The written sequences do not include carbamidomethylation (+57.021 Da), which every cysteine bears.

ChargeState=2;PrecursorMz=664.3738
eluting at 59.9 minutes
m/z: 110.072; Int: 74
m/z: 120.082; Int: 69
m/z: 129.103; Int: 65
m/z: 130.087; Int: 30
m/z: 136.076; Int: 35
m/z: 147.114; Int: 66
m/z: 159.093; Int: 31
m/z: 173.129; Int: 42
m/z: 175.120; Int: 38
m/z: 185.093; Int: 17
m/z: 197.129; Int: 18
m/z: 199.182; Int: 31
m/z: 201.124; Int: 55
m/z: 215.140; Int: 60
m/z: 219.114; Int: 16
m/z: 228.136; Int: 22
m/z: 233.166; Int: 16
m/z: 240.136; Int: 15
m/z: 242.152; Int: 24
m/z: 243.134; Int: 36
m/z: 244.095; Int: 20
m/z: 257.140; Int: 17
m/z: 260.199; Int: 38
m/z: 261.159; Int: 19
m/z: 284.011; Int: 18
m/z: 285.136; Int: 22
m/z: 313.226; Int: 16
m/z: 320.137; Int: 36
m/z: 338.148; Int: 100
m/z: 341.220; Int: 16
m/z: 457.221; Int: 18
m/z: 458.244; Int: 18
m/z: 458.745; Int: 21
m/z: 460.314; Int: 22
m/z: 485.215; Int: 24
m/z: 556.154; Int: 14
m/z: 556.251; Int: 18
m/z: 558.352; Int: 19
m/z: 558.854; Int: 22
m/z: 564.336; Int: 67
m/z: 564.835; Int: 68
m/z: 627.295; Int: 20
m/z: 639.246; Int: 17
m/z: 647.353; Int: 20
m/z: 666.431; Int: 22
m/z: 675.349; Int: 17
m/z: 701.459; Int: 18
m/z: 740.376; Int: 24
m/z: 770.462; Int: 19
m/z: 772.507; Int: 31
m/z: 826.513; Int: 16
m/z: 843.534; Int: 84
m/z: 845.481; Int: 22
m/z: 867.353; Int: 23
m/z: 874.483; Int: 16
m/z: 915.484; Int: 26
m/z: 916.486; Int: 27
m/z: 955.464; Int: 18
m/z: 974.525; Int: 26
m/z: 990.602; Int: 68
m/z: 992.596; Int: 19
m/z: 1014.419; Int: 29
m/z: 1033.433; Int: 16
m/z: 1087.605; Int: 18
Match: AEHFAALQSLLK (confidence 99%)
Backbone bonds with an ion: 10 of 11 | Source protein: COMM domain-containing protein 9 (COMMD9, Q9P000) | Position in protein: 6-17 | Organism: Homo sapiens | Measured neutral mass: 1326.733 Da | Stretches of unproven order: A1-E2
Annotated peaks: immonium H = 110.072, immonium F = 120.082, y1-H2O = 129.103, y1-NH3 = 130.087, y1 = 147.114, int SL-CO = 173.129, int SL = 201.124, int FA = 219.114, int LQ = 242.152, int HF-CO = 257.140, y2 = 260.199, int HF = 285.136, b3-H2O = 320.137, b3 = 338.148, a4 = 457.221, y4 = 460.314, b4 = 485.215, b5 = 556.251, y10²⁺ = 564.336, y10²⁺+i = 564.835, b6 = 627.295, y6 = 701.459, b7 = 740.376, y8-NH3 = 826.513, y8 = 843.534, b9 = 955.464, y9 = 990.602

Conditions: This sample is of Homo sapiens origin. Fragmentation | HCD.